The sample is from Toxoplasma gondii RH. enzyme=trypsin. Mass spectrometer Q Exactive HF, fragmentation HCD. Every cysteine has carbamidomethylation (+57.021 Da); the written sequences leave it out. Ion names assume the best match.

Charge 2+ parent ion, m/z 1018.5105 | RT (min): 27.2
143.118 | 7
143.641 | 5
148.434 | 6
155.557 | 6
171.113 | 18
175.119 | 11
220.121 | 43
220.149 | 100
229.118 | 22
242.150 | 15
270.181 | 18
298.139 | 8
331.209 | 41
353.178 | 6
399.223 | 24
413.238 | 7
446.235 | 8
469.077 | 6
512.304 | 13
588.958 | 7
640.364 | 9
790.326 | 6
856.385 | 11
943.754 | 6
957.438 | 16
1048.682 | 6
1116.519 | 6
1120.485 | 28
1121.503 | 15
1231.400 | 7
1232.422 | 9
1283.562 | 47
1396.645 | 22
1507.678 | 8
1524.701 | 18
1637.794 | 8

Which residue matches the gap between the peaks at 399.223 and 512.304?
The observed gap, 113.081, agrees with the residue mass of leucine or isoleucine (L/I), 113.084.

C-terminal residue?
R, that is, arginine.

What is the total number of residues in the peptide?
Residues: 18.

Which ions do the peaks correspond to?
* 175.119 = y1 +R
* 331.209 = y3 +GV
* 446.235 = y4 +D
* 856.385 = y8
* 957.438 = y9 +T
* 1120.485 = y10 +Y
* 1283.562 = y11 +Y
* 1396.645 = y12 +I
* 1524.701 = y13 +Q
* 1637.794 = y14 +L
* 171.113 = b2 +AV
* 270.181 = b3 +V
* 399.223 = b4 +E
* 512.304 = b5 +L
* 640.364 = b6 +Q
* 1507.678 = y13-17
* 143.118 = a2
* 229.118 = int VE
* 242.150 = int LQ

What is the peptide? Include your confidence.
AVVELQIYYTGSHEDGVR
Match confidence: 99%

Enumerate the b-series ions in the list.
b2, b3, b4, b5 and b6.

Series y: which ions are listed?
y1, y3, y4, y8, y9, y10, y11, y12, y13 and y14.